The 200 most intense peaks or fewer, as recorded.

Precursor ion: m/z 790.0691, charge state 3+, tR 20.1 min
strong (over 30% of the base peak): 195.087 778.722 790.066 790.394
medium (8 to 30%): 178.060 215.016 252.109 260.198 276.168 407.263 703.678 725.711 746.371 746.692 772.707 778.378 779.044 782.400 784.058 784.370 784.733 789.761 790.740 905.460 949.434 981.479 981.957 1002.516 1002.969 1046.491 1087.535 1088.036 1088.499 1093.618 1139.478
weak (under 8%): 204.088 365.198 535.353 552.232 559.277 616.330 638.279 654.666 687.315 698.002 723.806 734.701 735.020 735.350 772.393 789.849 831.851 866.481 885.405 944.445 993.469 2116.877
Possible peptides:
1. GHGLGHGHEQQHGLGHGHKFKL (0.90)
Modified residues: none
Chemical formula: C104H154N38O27
Backbone bonds with an ion: 9 of 21
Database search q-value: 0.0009
From protein: Kininogen-1 (KNG1, P01042)
Species: Homo sapiens
Neutral mass: 2367.185 Da
Stretches of unproven order: G1-H2, G5-H6, G7-H12, G13-G15, H16-H18, K21-L22
Annotated peaks: 195.087 b2, 252.109 b3, 260.198 y2, 365.198 b4, 407.263 y3, 535.353 y4, 559.277 b6, 638.279 b12(2+), 784.058 prec-H2O(3+), 790.066 prec(3+), 790.394 prec(3+) 13C, 866.481 y7, 905.460 y16(2+), 981.479 b19(2+), 1002.516 y18(2+), 1046.491 b20-NH3(2+), 1087.535 y20(2+), 1088.036 y20(2+) 13C, 1093.618 y10

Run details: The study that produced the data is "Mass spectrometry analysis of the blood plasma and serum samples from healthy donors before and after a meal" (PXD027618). Species sampled: Homo sapiens. Conditions of this sample: material: blood serum; clinical group: healthy; extract: endogenous peptides (below 10 kDa ultrafiltrate, C18 desalted). Note that the peptides were measured with no protease digestion. Instrument of acquisition: Q Exactive HF.